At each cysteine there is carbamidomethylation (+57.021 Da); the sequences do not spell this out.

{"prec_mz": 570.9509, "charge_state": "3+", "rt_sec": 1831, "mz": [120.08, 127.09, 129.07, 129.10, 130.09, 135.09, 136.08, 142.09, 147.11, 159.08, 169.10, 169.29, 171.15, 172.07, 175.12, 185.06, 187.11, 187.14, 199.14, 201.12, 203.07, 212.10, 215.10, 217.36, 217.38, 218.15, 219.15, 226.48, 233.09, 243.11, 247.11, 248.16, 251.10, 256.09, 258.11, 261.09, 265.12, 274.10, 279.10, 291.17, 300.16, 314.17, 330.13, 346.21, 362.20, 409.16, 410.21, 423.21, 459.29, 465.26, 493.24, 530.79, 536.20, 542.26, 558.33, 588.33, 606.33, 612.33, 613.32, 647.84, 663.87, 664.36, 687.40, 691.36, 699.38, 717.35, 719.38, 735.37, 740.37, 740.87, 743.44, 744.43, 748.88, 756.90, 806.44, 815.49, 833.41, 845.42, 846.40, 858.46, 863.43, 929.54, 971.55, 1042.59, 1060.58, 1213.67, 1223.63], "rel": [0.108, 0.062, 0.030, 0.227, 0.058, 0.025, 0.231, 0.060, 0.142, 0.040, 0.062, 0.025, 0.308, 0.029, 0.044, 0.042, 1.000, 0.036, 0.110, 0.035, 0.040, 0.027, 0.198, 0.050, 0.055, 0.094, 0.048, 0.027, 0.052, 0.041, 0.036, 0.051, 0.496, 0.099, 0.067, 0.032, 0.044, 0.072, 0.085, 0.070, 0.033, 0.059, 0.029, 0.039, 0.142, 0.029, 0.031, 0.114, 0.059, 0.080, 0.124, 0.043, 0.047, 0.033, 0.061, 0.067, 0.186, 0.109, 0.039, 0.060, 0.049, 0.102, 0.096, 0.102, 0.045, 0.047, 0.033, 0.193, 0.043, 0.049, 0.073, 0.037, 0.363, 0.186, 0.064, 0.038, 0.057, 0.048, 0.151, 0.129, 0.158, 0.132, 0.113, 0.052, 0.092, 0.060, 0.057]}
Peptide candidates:
#1 DVDSAYMNKVELQAK, 99%
PTMs: none
Elemental formula: C73H119N19O26S
Backbone bonds with an ion: 13 of 14
Neutral mass: 1709.831 Da
Order not shown by the fragments: D1-V2
Peak annotations: a2 (187.11); y13++ (748.88); imm(Y) (136.08); y1-H2O (129.10); b2 (215.10); y1 (147.11); y8 (929.54); y10++ (612.33); y12++ (691.36); int. DSA-H2O (256.09); y6 (687.40); y2 (218.15); y9 (1060.58); int. DSA (274.10); y5 (588.33); y11++ (647.84); y4 (459.29); y1-NH3 (130.09); y10 (1223.63); y13-NH3++ isotope (740.87); y13-NH3++ (740.37); y9++ (530.79); y3 (346.21); y7 (815.49); y2-NH3 (201.12); b3 (330.13)
Probably mixed in: DYQELMNTK, charge 2, m/z 571.26; its peaks: y2 (248.16); b2 (279.10); y3 (362.20); y4 (493.24); b4 (536.20); y5 (606.33); y6 (735.37); y7 (863.43)

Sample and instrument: enzyme=trypsin. Acquired on Q Exactive HF.